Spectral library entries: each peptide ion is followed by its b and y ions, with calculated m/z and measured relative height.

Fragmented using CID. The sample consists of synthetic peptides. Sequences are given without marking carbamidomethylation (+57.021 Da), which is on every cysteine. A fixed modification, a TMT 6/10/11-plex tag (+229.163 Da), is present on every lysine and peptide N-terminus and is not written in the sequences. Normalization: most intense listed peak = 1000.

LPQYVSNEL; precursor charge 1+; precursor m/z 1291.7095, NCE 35
440.307 [10] <b2>
561.288 [20] <y5>
568.366 [180] <b3>
724.351 [60] <y6>
731.429 [510] <b4>
830.497 [730] <b5>
917.529 [230] <b6>
949.463 [1000] <y8>
1031.572 [350] <b7>
1160.615 [890] <b8>

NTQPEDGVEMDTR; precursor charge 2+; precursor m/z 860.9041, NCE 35
276.167 [340] <y2>
344.213 [90] <b1>
391.194 [10] <y3>
445.261 [80] <b2>
522.234 [70] <y4>
573.319 [340] <b3>
574.748 [70] <y10++>
651.277 [40] <y5>
670.372 [10] <b4>
750.345 [10] <y6>
799.415 [110] <b5>
807.367 [1000] <y7>
914.442 [890] <b6>
922.393 [90] <y8>
971.463 [30] <b7>
1070.532 [80] <b8>
1148.489 [380] <y10>
1199.574 [120] <b9>
1276.547 [20] <y11>
1330.615 [30] <b10>
1377.595 [60] <y12>
1445.642 [530] <b11>
1546.689 [30] <b12>

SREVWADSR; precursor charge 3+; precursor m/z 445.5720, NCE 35
175.119 [10] <y1>
262.151 [350] <y2>
301.677 [10] <b3++>
479.769 [20] <b6++>
537.282 [1000] <b7++>
580.799 [10] <b8++>

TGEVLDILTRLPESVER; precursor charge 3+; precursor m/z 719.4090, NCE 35
331.218 [10] <b1>
490.262 [100] <y4>
517.282 [60] <b3>
600.341 [10] <y10++>
616.350 [60] <b4>
656.883 [1000] <y11++>
664.393 [100] <b10++>
729.434 [30] <b5>
820.473 [60] <y14++>
829.441 [60] <y7>
833.982 [150] <b13++>
844.461 [460] <b6>
877.498 [70] <b14++>
913.505 [80] <y16++>
927.033 [30] <b15++>
957.545 [50] <b7>
991.554 [310] <b16++>
1070.630 [30] <b8>

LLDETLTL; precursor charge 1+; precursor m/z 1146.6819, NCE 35
343.254 [50] <b1>
456.338 [100] <b2>
571.365 [680] <b3>
700.408 [380] <b4>
801.456 [640] <b5>
914.540 [960] <b6>
1015.587 [1000] <b7>

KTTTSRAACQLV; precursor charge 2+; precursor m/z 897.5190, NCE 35
553.785 [21] <y10++>
567.356 [125] <b6++>
587.428 [396] <b1>
602.874 [104] <b7++>
638.393 [167] <b8++>
661.334 [21] <y6>
688.476 [104] <b2>
718.408 [375] <b9++>
782.438 [1000] <b10++>
789.523 [104] <b3>
817.435 [208] <y7>
838.980 [771] <b11++>
904.467 [104] <y8>
977.603 [62] <b5>
1005.515 [146] <y9>
1106.562 [208] <y10>
1133.704 [42] <b6>
1204.741 [21] <b7>
1207.610 [542] <y11>
1275.779 [83] <b8>
1435.809 [21] <b9>

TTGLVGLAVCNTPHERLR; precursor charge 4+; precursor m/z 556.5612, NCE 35
341.521 [10] <y8+++>
394.865 [20] <y9+++>
404.233 [50] <y6++>
427.888 [80] <y10+++>
451.567 [140] <y11+++>
454.757 [20] <y7++>
489.287 [180] <b3>
508.268 [390] <y13+++>
511.778 [50] <y8++>
541.291 [140] <y14+++>
591.793 [380] <y9++>
602.371 [480] <b4>
641.328 [720] <y10++>
676.846 [890] <y11++>
701.440 [190] <b5>
733.388 [210] <y12++>
758.461 [310] <b6>
761.899 [1000] <y13++>
811.433 [90] <y14++>
871.545 [30] <b7>
942.582 [30] <b8>

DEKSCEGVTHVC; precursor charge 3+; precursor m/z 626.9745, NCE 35
179.048 [18] <y1>
278.117 [91] <y2>
345.197 [55] <b1>
415.176 [55] <y3>
416.252 [36] <b3++>
474.240 [36] <b2>
516.224 [55] <y4>
539.784 [55] <b5++>
604.305 [218] <b6++>
615.292 [36] <y5>
632.816 [200] <b7++>
672.313 [36] <y6>
682.350 [782] <b8++>
703.342 [36] <y10++>
732.874 [1000] <b9++>
767.863 [55] <y11++>
801.356 [891] <y7>
850.938 [146] <b11++>

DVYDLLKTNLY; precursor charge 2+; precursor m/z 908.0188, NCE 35
345.197 [160] <b1>
444.266 [110] <b2>
607.329 [90] <b3>
653.395 [330] <b7++>
686.390 [20] <y9++>
703.918 [160] <b8++>
722.356 [790] <b4>
760.940 [1000] <b9++>
817.482 [760] <b10++>
835.440 [170] <b5>
867.514 [180] <y5>
948.524 [180] <b6>
980.598 [160] <y6>
1093.682 [670] <y7>
1208.709 [140] <y8>
1305.782 [40] <b7>
1371.772 [180] <y9>
1470.841 [110] <y10>

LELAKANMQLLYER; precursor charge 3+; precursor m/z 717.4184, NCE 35
304.162 [20] <y2>
343.254 [140] <b1>
467.225 [70] <y3>
472.297 [250] <b2>
507.342 [300] <b5++>
542.860 [170] <b6++>
569.290 [10] <y9++>
580.309 [90] <y4>
585.381 [150] <b3>
599.882 [490] <b7++>
656.418 [110] <b4>
665.402 [300] <b8++>
693.393 [170] <y5>
729.431 [680] <b9++>
747.919 [150] <y10++>
783.437 [230] <y11++>
785.973 [1000] <b10++>
821.452 [80] <y6>
839.979 [470] <y12++>
842.515 [790] <b11++>
904.501 [520] <y13++>
924.047 [230] <b12++>
952.492 [150] <y7>
988.568 [700] <b13++>
1013.676 [30] <b5>
1066.535 [120] <y8>
1084.713 [10] <b6>
1137.572 [160] <y9>
1198.756 [10] <b7>